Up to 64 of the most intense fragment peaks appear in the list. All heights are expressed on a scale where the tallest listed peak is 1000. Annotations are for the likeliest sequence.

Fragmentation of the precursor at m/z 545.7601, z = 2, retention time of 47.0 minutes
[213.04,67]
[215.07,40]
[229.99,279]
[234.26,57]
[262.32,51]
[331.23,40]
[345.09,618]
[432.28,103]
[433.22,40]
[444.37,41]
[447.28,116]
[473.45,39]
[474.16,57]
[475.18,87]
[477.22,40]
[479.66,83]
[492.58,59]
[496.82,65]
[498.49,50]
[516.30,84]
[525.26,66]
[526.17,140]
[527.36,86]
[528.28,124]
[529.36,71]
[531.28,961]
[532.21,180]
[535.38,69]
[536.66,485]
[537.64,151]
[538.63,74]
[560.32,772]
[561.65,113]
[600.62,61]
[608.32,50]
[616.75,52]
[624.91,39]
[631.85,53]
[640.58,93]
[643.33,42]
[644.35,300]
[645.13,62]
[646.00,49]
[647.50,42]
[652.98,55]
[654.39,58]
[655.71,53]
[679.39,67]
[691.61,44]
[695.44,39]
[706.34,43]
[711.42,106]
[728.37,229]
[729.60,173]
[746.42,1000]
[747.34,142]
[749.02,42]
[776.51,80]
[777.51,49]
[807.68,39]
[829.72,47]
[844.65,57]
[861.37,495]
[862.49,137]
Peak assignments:
m/z 345.09: y3
m/z 444.37: y4
m/z 531.28: y5
m/z 644.35: y6
m/z 447.28: b4
m/z 560.32: b5
m/z 746.42: b7
m/z 861.37: b8
m/z 728.37: b7-H2O
m/z 536.66: precursor-H2O++
m/z 532.21: y5 iso1
m/z 747.34: b7 iso1
m/z 862.49: b8 iso1
ID: NFGQLSVDPN (0.99)
Modified residues: none
Taxon: Homo sapiens
Neutral mass: 1089.506 Da
Peptide ends: one end was not made by the enzyme

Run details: The sample derives from Homo sapiens. Protease used: trypsin. Acquisition: CID on LTQ Orbitrap Velos. MS2 resolution: low (0.5 m/z tolerance).